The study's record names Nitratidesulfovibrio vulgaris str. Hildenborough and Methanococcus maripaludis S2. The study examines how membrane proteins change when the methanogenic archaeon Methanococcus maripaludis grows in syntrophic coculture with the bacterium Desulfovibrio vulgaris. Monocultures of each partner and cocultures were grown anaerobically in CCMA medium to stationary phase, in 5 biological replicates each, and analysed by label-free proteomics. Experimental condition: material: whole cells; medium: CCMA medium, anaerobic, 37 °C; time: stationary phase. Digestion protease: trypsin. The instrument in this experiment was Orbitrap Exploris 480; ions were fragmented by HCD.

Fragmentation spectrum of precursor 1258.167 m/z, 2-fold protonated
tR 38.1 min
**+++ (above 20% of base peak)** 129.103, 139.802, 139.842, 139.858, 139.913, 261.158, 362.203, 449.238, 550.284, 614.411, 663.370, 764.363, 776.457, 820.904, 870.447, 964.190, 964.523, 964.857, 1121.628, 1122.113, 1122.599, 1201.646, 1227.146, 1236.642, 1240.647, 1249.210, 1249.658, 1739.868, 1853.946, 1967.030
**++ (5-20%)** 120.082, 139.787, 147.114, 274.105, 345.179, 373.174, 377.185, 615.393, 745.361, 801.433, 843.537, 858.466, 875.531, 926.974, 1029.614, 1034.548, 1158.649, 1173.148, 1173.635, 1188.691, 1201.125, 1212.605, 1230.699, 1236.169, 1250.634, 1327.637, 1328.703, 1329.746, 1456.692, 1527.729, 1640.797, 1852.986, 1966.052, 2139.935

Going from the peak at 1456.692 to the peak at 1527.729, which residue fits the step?
Gap of 71.037 observed, consistent with residue mass 71.037 for alanine (A).

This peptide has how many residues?
It has 24 residues.

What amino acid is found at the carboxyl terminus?
K = lysine.

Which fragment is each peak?
y(1)-H2O+ (129.103), y(1)+ (147.114), y(2)+ (261.158), b(3)+ (274.105), y(3)-NH3+ (345.179), y(3)+ (362.203), b(4)+ (373.174), y(4)+ (449.238), y(5)+ (550.284), y(6)+ (663.370), b(8)+ (745.361), b(15)++ (764.363), y(7)+ (776.457), b(16)++ (820.904), b(17)++ (870.447), y(8)+ (875.531), b(18)++ (926.974), y(21)++ (1121.628), y(11)+ (1188.691), b(12)+ (1212.605), precursor-NH3++ (1249.658), b(13)+ (1327.637), b(14)+ (1456.692), b(15)+ (1527.729), b(16)+ (1640.797), b(17)+ (1739.868), b(18)+ (1852.986), b(19)+ (1966.052)

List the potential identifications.
TGDVIGAMPVRDDEALVLLTSTNK
Confidence in the match: confident, 99%
Other possibilities: none

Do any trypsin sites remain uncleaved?
Number missed: 1, directly after R11.